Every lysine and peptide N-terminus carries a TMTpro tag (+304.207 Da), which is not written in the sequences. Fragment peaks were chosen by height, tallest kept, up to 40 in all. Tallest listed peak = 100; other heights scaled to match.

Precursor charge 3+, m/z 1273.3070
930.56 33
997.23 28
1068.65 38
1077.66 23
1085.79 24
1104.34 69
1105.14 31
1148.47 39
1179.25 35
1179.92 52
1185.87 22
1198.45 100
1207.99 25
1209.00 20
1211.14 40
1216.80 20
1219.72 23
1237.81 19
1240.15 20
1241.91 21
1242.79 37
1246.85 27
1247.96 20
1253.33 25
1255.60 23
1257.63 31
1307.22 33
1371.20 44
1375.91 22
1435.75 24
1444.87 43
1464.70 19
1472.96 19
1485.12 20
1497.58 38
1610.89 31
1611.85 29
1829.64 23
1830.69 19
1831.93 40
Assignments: none
Top candidate: no reliable match
Precursor neutral mass: 3816.899 Da

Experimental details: The material is from Homo sapiens. HEK293T cells were subjected to Torin1 treatment or withdrawal of single amino acids, and newly synthesized proteins were labelled with azidohomoalanine, enriched on streptavidin and quantified by TMTpro 16plex. Conditions of this sample: strain: HEK293T; material: cultured cells; extract: AHA-labelled newly synthesized proteins, streptavidin enrichment. Protease used: trypsin. These are CID spectra acquired on Orbitrap Fusion Lumos. Expect fragment mass errors of up to 0.5 m/z.